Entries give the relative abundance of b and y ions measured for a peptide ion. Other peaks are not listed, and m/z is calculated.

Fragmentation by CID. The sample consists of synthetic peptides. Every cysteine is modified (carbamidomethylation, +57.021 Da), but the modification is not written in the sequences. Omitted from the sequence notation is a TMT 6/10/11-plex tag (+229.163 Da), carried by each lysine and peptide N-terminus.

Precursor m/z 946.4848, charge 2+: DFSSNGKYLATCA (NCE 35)
345.197 14 b1
351.133 1 y3
492.266 7 b2
579.298 6 b3
597.830 28 b7 2+
657.340 3 y10 2+
666.330 7 b4
679.361 57 b8 2+
698.318 2 y6
700.856 1 y11 2+
735.903 100 b9 2+
771.422 69 b10 2+
774.390 4 y12 2+
780.373 12 b5
821.946 58 b11 2+
837.394 4 b6
901.961 50 b12 2+
1055.576 3 y7
1112.597 11 y8
1194.652 10 b7
1226.640 5 y9
1313.672 9 y10
1357.715 6 b8
1400.704 8 y11
1470.799 7 b9
1541.836 6 b10
1547.773 12 y12
1642.884 2 b11

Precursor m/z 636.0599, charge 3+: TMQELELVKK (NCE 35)
331.218 21 b1
367.270 21 y2 2+
376.276 71 y1
416.805 32 y3 2+
462.258 21 b2
473.347 86 y4 2+
537.868 32 y5 2+
590.317 25 b3
594.410 100 y6 2+
658.931 32 y7 2+
719.360 64 b4
722.961 32 y8 2+
733.534 54 y2
765.952 82 b9 2+
788.481 89 y9 2+
832.602 43 y3
945.686 18 y4
961.486 64 b6
1074.570 29 b7
1173.639 18 b8
1187.813 4 y6

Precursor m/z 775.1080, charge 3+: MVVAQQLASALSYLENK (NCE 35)
376.276 40 y1
460.279 4 b2
490.319 75 y2
491.774 18 y6 2+
548.316 4 y7 2+
559.348 9 b3
583.835 1 y8 2+
619.361 100 y3
627.351 4 y9 2+
630.385 7 b4
662.869 10 y10 2+
719.411 10 y11 2+
732.445 81 y4
758.443 18 b5
783.440 1 y12 2+
847.470 1 y13 2+
886.502 10 b6
895.509 34 y5
932.523 3 y15 2+
982.057 1 y16 2+
982.541 37 y6
999.586 10 b7
1070.623 18 b8
1095.625 13 y7
1157.655 7 b9
1166.662 1 y8
1228.692 9 b10
1253.694 1 y9
1341.776 13 b11
1428.808 3 b12

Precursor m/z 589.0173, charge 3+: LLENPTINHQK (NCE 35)
321.200 33 y3 2+
343.254 11 b1
376.276 93 y1
378.222 41 y4 2+
434.764 19 y5 2+
456.338 19 b2
504.334 100 y2
533.814 48 y7 2+
585.381 7 b3
631.359 56 b9 2+
641.393 59 y3
655.357 7 y9 2+
695.388 78 b10 2+
699.424 74 b4
711.899 19 y10 2+
755.436 70 y4
796.477 15 b5
868.520 19 y5
897.524 30 b6
1010.608 26 b7
1124.651 30 b8

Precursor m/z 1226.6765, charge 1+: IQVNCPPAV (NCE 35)
383.229 5 y4
471.313 16 b2
543.260 1 y5
570.381 16 b3
684.424 31 b4
844.455 100 b5
884.429 3 y8
941.508 10 b6
1038.560 2 b7
1109.598 33 b8

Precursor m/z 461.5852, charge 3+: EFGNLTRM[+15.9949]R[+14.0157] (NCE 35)
189.135 21 y1
246.639 2 y3 2+
297.163 3 y4 2+
336.170 14 y2
353.705 8 y5 2+
359.213 30 b1
410.727 22 y6 2+
439.237 27 y7 2+
492.271 3 y3
506.281 19 b2
512.771 48 y8 2+
524.293 36 b7 2+
563.303 34 b3
593.319 4 y4
597.811 75 b8 2+
677.346 100 b4
790.430 18 b5
891.477 6 b6